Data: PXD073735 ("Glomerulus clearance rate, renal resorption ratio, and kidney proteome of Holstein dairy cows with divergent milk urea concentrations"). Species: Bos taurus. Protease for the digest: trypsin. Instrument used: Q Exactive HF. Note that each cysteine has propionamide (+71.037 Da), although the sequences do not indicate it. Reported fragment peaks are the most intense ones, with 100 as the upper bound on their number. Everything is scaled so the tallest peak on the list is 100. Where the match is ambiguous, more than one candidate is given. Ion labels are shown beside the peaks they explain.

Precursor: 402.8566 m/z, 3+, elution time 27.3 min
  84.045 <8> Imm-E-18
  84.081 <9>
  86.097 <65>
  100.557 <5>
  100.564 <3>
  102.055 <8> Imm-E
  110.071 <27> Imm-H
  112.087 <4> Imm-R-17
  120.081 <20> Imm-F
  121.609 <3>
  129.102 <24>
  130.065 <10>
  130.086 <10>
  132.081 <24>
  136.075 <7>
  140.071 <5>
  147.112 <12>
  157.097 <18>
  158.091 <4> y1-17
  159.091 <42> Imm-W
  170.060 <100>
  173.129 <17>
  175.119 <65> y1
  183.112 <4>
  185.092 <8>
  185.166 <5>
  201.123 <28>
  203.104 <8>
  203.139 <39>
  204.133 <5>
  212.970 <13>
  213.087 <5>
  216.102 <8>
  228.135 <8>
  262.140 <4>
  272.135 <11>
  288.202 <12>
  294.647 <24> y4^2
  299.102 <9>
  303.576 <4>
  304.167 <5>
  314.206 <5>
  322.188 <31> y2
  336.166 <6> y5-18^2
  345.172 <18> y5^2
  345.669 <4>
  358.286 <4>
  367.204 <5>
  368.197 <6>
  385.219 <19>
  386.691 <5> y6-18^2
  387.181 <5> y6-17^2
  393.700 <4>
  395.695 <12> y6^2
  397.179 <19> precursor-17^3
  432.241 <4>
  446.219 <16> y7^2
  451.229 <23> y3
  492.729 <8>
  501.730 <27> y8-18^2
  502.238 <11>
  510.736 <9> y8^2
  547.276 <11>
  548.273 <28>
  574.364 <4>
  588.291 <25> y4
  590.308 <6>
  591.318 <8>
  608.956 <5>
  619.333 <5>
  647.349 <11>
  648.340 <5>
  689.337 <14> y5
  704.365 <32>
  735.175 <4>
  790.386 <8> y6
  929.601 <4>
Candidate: WETTTHEFR 0.99
Calculated mass: 1205.5465 Da
Precursor mass error: +1.2 ppm
Matched intensity: 38%
Backbone bonds with an ion: 8 of 8
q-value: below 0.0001